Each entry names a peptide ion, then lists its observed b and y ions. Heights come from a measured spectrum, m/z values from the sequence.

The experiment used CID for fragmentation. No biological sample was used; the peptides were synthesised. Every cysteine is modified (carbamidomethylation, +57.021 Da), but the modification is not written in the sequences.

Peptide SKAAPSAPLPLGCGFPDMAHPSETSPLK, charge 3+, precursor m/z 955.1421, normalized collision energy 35
<pre>
357.250, 0.02 y3
358.208, 0.05 b4
444.282, 0.01 y4
498.261, 0.02 y9²⁺
542.293, 0.02 b6
545.329, 0.03 y5
599.300, 0.06 y11²⁺
613.330, 0.07 b7
654.342, 0.02 b14²⁺
656.814, 0.02 y12²⁺
705.340, 0.14 y13²⁺
727.877, 0.03 b15²⁺
761.404, 0.02 y7
776.403, 0.01 b16²⁺
778.874, 0.03 y14²⁺
807.385, 0.04 y15²⁺
823.467, 0.07 b9
833.917, 0.02 b17²⁺
858.457, 0.35 y8
887.400, 0.04 y16²⁺
899.437, 0.04 b18²⁺
915.911, 0.04 y17²⁺
920.520, 0.04 b10
934.955, 0.04 b19²⁺
972.453, 0.01 y18²⁺
995.516, 0.08 y9
1003.485, 0.19 b20²⁺
1020.979, 0.21 y19²⁺
1033.604, 0.05 b11
1066.553, 0.06 y10
1077.522, 0.02 y20²⁺
1090.625, 0.03 b12
1095.527, 0.02 b22²⁺
1126.048, 0.43 y21²⁺
1160.048, 0.07 b23²⁺
1161.567, 0.05 y22²⁺
1197.593, 0.06 y11
1205.083, 0.02 y23²⁺
1210.572, 0.04 b24²⁺
1250.656, 0.03 b13
1253.609, 1.00 y24²⁺
1289.127, 0.12 y25²⁺
1307.678, 0.02 b14
1312.620, 0.02 y12
1324.646, 0.14 y26²⁺
1359.157, 0.08 b27²⁺
1409.673, 0.19 y13
1454.746, 0.08 b15
1613.763, 0.02 y15
1666.826, 0.02 b17
</pre>

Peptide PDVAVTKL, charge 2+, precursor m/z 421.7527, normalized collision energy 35
<pre>
132.102, 0.09 y1
213.087, 0.95 b2
230.660, 0.03 y4²⁺
260.197, 0.21 y2
266.179, 0.03 y5²⁺
312.155, 0.57 b3
356.205, 0.24 b7²⁺
361.245, 0.40 y3
383.193, 0.40 b4
460.313, 0.47 y4
482.261, 0.38 b5
531.350, 1.00 y5
583.309, 0.35 b6
630.419, 0.93 y6
711.404, 0.25 b7
745.445, 0.37 y7
</pre>

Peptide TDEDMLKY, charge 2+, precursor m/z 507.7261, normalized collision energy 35
<pre>
182.081, 0.75 y1
217.082, 0.44 b2
277.654, 0.03 y4²⁺
310.176, 0.67 y2
346.124, 0.13 b3
399.689, 0.04 y6²⁺
417.189, 0.30 b7²⁺
423.260, 0.25 y3
457.202, 0.02 y7²⁺
461.151, 0.19 b4
554.301, 0.19 y4
592.192, 0.20 b5
669.328, 0.48 y5
705.276, 1.00 b6
798.370, 0.99 y6
833.371, 0.97 b7
913.397, 0.09 y7
</pre>

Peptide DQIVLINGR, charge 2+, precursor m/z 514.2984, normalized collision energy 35
<pre>
175.119, 0.05 y1
232.140, 0.05 y2
244.093, 0.57 b2
346.183, 0.39 y3
357.177, 0.56 b3
392.756, 0.03 y7²⁺
456.245, 0.59 b4
459.267, 0.57 y4
569.329, 0.38 b5
572.352, 0.91 y5
671.420, 1.00 y6
682.413, 0.28 b6
784.504, 0.56 y7
796.456, 0.03 b7
853.478, 0.04 b8
</pre>

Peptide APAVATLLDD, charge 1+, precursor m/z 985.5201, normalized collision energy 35
<pre>
339.203, 0.15 b4
362.156, 0.03 y3
410.240, 0.07 b5
511.287, 0.08 b6
576.288, 0.04 y5
624.372, 0.48 b7
647.325, 0.07 y6
737.456, 0.60 b8
746.393, 0.11 y7
817.430, 0.02 y8
852.483, 1.00 b9
914.483, 0.06 y9
</pre>

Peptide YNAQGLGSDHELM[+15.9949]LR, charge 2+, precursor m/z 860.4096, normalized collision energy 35
<pre>
278.114, 0.10 b2
288.203, 0.05 y2
349.151, 0.10 b3
435.238, 0.08 y3
477.209, 0.05 b4
534.231, 0.03 b5
548.323, 0.15 y4
622.309, 0.15 y11²⁺
647.315, 0.08 b6
677.365, 0.46 y5
686.338, 0.10 y12²⁺
704.336, 0.10 b7
721.856, 0.67 y13²⁺
773.354, 0.03 b14²⁺
778.878, 0.13 y14²⁺
814.424, 0.41 y6
906.395, 0.08 b9
929.451, 0.15 y7
1016.483, 0.23 y8
1043.454, 0.13 b10
1073.504, 1.00 y9
1172.497, 0.18 b11
1186.589, 0.18 y10
1243.610, 0.62 y11
1285.581, 0.13 b12
1371.669, 0.05 y12
1432.616, 0.05 b13
1442.706, 0.03 y13
1545.700, 0.08 b14
</pre>

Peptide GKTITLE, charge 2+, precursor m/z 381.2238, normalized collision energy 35
<pre>
148.060, 0.65 y1
186.124, 0.27 b2
251.155, 0.02 b5²⁺
261.145, 0.34 y2
287.171, 0.03 b3
307.697, 0.09 b6²⁺
352.713, 0.12 y6²⁺
362.192, 0.93 y3
400.255, 0.93 b4
475.276, 0.07 y4
501.303, 0.33 b5
576.324, 0.46 y5
614.387, 1.00 b6
</pre>

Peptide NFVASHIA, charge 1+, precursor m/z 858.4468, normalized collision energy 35
<pre>
340.198, 0.02 y3
427.230, 0.04 y4
498.267, 0.05 y5
597.336, 0.03 y6
656.315, 0.27 b6
744.404, 0.02 y7
769.399, 1.00 b7
</pre>

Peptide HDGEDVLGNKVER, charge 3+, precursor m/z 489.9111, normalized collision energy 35
<pre>
175.119, 0.20 y1
253.093, 0.20 b2
266.166, 0.02 y4²⁺
277.596, 0.04 b5²⁺
304.162, 0.15 y2
310.115, 0.05 b3
323.188, 0.16 y5²⁺
327.130, 0.05 b6²⁺
351.698, 0.20 y6²⁺
383.672, 0.05 b7²⁺
403.230, 0.35 y3
408.240, 0.25 y7²⁺
412.183, 0.05 b8²⁺
439.157, 0.11 b4
457.775, 1.00 y8²⁺
469.204, 0.13 b9²⁺
515.288, 0.13 y9²⁺
531.325, 0.15 y4
533.252, 0.04 b10²⁺
554.184, 0.51 b5
579.809, 0.04 y10²⁺
582.786, 0.07 b11²⁺
608.320, 0.75 y11²⁺
645.368, 0.16 y5
647.307, 0.24 b12²⁺
653.253, 0.53 b6
665.833, 0.85 y12²⁺
702.389, 0.65 y6
766.337, 0.62 b7
815.473, 0.11 y7
823.358, 0.09 b8
914.542, 0.02 y8
937.401, 0.05 b9
</pre>

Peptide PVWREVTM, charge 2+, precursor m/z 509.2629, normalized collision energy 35
<pre>
150.058, 0.07 y1
197.128, 0.21 b2
251.106, 0.40 y2
270.158, 0.02 b4²⁺
334.679, 0.04 b5²⁺
383.208, 0.11 b3
384.214, 0.20 b6²⁺
411.202, 0.02 y6²⁺
434.737, 0.84 b7²⁺
460.737, 0.03 y7²⁺
479.217, 0.05 y4
539.309, 0.09 b4
635.318, 0.10 y5
668.352, 0.07 b5
767.420, 0.81 b6
821.397, 1.00 y6
868.468, 0.37 b7
920.466, 0.09 y7
</pre>

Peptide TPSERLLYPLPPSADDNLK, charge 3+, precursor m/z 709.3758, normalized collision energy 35
<pre>
374.240, 0.01 y3
430.211, 0.02 y8²⁺
478.738, 1.00 y9²⁺
480.761, 0.03 b8²⁺
529.287, 0.09 b9²⁺
583.806, 0.14 y11²⁺
585.830, 0.45 b10²⁺
634.356, 0.09 b11²⁺
665.338, 0.09 y12²⁺
762.363, 0.02 y7
797.452, 0.05 b7
859.416, 0.08 y8
956.468, 0.32 y9
960.515, 0.10 b8
964.510, 0.02 y17²⁺
1166.605, 0.03 y11
1170.652, 0.27 b10
</pre>

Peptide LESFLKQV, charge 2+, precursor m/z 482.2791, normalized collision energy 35
<pre>
243.134, 0.56 b2
244.166, 0.05 y4²⁺
246.145, 0.14 y2
317.700, 0.01 y5²⁺
330.166, 0.09 b3
359.710, 0.03 b6²⁺
361.216, 0.05 y6²⁺
374.240, 0.23 y3
423.740, 1.00 b7²⁺
425.737, 0.15 y7²⁺
487.324, 0.04 y4
590.318, 0.18 b5
634.392, 0.10 y5
718.413, 0.32 b6
721.424, 0.97 y6
846.472, 0.50 b7
850.467, 0.05 y7
</pre>

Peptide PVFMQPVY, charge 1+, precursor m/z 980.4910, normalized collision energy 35
<pre>
344.197, 0.15 b3
378.202, 0.08 y3
475.237, 0.11 b4
506.261, 0.07 y4
603.296, 1.00 b5
637.301, 0.02 y5
700.349, 0.09 b6
784.370, 0.04 y6
799.417, 0.45 b7
</pre>